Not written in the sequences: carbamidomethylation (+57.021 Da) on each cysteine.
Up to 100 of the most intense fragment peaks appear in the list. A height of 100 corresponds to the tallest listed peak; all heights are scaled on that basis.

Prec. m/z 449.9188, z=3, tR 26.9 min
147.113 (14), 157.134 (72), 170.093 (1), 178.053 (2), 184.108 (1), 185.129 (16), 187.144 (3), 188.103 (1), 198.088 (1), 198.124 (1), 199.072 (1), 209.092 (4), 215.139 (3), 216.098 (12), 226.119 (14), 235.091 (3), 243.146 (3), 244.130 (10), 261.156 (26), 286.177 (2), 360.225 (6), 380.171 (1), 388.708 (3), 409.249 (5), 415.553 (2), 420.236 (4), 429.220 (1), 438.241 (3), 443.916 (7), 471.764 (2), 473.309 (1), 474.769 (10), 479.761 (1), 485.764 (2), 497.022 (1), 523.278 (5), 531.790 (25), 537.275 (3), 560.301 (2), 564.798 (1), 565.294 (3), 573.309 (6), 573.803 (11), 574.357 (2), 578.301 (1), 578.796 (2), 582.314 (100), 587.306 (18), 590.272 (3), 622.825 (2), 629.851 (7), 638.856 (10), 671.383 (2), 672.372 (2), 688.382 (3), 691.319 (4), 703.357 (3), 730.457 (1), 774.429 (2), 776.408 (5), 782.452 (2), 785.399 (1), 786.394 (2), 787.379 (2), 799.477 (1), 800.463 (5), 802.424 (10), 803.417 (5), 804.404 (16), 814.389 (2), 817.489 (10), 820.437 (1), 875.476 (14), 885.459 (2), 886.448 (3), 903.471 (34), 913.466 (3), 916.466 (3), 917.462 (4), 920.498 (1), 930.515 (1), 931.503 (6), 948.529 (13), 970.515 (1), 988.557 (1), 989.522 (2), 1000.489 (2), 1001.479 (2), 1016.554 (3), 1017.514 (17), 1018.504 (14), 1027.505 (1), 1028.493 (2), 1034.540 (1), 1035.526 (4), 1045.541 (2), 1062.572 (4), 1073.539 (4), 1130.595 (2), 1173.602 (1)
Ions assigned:
- 147.11: y1
- 261.16: y2
- 360.23: y3
- 473.31: y4
- 574.36: y5
- 730.46: y6
- 817.49: y7
- 409.25: y7²⁺
- 948.53: y8
- 474.77: y8²⁺
- 1062.57: y9
- 531.79: y9²⁺
- 582.31: y10²⁺
- 638.86: y11²⁺
- 185.13: b2
- 286.18: b3
- 243.15: y2-H2O
- 244.13: y2-NH3
- 799.48: y7-H2O
- 800.46: y7-NH3
- 930.52: y8-H2O
- 931.50: y8-NH3
- 1045.54: y9-NH3
- 523.28: y9-NH3²⁺
- 573.31: y10-H2O²⁺
- 573.80: y10-NH3²⁺
- 629.85: y11-H2O²⁺
- 429.22: b8-H2O²⁺
- 970.52: b9-H2O
- 485.76: b9-H2O²⁺
- 157.13: a2
- 443.92: precursor-H2O³⁺
- 187.14: internal-LT-CO
- 188.10: internal-TN-CO
- 198.09: internal-TN-H2O
- 215.14: internal-LT
- 216.10: internal-TN
Sequence: ALTNMSRTLVNK (confident, 99%)
Modifications: none
Calculated mass: 1346.7340 Da
Precursor error: +0.4 ppm
Intensity explained: 60%
Backbone bonds with an ion: 11 of 11
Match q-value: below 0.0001
Organism: Homo sapiens
Neutral mass: 1346.735 Da
Order taken from the database: none

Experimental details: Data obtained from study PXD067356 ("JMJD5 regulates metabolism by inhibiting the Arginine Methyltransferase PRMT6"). The study's record names Homo sapiens and Mus musculus. Conditions of this sample: genotype: JMJD5 catalytically dead mutant. Proteins were proteolysed with trypsin. The instrument in this experiment was Orbitrap Fusion Lumos; ions were fragmented by HCD.